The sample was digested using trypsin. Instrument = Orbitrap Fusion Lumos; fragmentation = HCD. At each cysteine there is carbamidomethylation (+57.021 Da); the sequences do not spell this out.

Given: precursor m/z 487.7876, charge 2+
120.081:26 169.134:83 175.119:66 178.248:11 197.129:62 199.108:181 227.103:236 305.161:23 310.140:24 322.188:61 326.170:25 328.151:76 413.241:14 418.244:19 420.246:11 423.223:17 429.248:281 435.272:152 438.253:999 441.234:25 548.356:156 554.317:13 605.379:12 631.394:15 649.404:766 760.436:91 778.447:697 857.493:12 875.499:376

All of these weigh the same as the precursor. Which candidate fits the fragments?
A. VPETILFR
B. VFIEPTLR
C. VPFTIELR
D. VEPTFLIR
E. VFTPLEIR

Best fit: A

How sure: 99%
Peaks accounted for:
120.081	Imm-F
169.134	a(2)
175.119	y(1)
197.129	b(2)
199.108	internal PE-CO
227.103	internal PE
305.161	y(2)-NH3
310.140	internal PET-H2O
322.188	y(2)
326.170	b(3)
328.151	internal PET
418.244	y(3)-NH3
429.248	y(7)-H2O²⁺
435.272	y(3)
438.253	y(7)²⁺
441.234	internal PETI
548.356	y(4)
554.317	internal PETIL
631.394	y(5)-H2O
649.404	y(5)
760.436	y(6)-H2O
778.447	y(6)
857.493	y(7)-H2O
875.499	y(7)